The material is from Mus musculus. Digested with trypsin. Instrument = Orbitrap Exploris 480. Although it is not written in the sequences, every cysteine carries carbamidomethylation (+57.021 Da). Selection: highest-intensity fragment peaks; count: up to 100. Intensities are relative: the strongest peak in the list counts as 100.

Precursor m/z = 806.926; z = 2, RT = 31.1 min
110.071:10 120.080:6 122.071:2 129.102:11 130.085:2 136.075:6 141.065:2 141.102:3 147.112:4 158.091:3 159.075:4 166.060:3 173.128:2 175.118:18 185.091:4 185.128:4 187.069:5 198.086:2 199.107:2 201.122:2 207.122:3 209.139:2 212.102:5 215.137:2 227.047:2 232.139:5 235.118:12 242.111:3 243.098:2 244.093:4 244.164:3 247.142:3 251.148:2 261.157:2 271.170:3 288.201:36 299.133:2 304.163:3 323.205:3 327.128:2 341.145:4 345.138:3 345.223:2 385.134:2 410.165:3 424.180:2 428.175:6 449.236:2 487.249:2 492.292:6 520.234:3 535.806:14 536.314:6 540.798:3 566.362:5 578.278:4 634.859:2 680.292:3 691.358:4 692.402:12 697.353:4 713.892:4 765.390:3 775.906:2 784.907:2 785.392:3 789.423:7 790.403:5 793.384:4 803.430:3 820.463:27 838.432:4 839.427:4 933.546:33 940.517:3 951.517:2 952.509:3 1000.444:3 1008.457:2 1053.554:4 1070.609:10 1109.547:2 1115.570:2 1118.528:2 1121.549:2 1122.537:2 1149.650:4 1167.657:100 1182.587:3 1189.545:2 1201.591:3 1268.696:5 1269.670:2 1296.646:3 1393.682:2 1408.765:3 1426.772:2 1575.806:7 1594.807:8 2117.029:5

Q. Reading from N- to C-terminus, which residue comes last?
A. The residue is arginine (R).

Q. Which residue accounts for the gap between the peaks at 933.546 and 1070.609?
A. gap=137.063; residue=histidine (H); residue mass=137.059

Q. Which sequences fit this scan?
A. GEGTTPHLQSIFLGR, probability 99%

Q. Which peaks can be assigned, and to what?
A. 110.071 imm. H, 120.080 imm. F, 158.091 y1-NH3, 159.075 a2, 173.128 int. SI-CO, 175.118 y1, 187.069 b2, 199.107 int. TP, 201.122 int. SI, 207.122 int. PH-CO, 232.139 y2, 235.118 int. PH, 244.093 b3, 251.148 int. HL, 261.157 int. IF, 327.128 b4-H2O, 345.138 b4, 345.223 y3, 428.175 b5-H2O, 492.292 y4, 535.806 y9++, 634.859 y11++, 680.292 b7, 691.358 b13++, 692.402 y6, 713.892 y13++, 765.390 a8, 793.384 b8, 803.430 y7-NH3, 820.463 y7, 933.546 y8, 1008.457 b10, 1070.609 y9, 1121.549 b11, 1149.650 y10-H2O, 1167.657 y10, 1268.696 y11, 1408.765 y13-H2O, 1426.772 y13

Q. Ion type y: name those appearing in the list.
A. y1, y2, y3, y4, y6, y7, y8, y9, y10, y11 and y13.

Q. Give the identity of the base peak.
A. The identity of the m/z 1167.657 peak is y10: the last 10 residues (PHLQSIFLGR), charge 1+.

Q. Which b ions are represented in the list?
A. b2, b3, b4, b7, b8, b10, b11 and b13.

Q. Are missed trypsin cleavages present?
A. Missed cleavages: none.